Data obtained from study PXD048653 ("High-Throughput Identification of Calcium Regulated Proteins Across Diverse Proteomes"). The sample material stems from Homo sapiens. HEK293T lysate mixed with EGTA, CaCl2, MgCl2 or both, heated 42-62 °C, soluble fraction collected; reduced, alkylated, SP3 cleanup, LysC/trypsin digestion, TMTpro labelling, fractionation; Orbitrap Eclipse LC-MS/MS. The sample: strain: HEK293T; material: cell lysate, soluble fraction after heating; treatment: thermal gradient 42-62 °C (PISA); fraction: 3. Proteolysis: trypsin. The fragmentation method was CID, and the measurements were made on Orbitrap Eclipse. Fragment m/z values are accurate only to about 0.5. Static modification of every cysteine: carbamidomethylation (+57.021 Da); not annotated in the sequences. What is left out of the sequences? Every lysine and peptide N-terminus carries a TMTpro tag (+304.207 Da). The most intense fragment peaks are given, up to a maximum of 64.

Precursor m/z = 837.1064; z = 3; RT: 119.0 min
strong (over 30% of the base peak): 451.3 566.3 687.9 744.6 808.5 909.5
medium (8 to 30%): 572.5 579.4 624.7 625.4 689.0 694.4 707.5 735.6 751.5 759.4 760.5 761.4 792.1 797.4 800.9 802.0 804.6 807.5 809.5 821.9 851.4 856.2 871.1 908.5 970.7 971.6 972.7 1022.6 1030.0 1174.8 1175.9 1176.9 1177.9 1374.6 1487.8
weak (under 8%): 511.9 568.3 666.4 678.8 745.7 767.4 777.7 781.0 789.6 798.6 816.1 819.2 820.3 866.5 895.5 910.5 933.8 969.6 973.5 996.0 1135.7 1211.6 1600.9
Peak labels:
* 687.9 = b9^2
* 744.6 = b10^2
* 808.5 = y5
* 566.3 = y2
* 451.3 = y1
* 909.5 = y6
* 751.5 = y4
* 800.9 = b11^2
* 871.1 = b13-H2O^2
* 1022.6 = y7
* 908.5 = b14^2
* 694.4 = y3
* 792.1 = b11-H2O^2
* 972.7 = b15^2
* 1030.0 = b16^2
* 1487.8 = b10
* 735.6 = b10-H2O^2
* 851.4 = b12^2
* 1374.6 = b9
* 809.5 = y5 13C
* 678.8 = b9-H2O^2
* 511.9 = y7^2
* 1211.6 = b8
* 568.3 = y8^2
* 996.0 = y15^2
* 767.4 = b4
* 895.5 = b5
* 1600.9 = b11
* 666.4 = b3
* 1135.7 = y8
* 910.5 = y6 13C
Match: VDFTQDSNYLLTGGQDK (very strong, 99%)
Modified residues: only the fixed ones; Formula: C98[13C]14H175N23[15N]4O37; Calculated mass: 2508.2993 Da; Mass error: -0.8 ppm; Protein's organism: Homo sapiens; Precursor neutral mass: 2508.297 Da; Order not shown by the fragments: V1-D2, D6-N8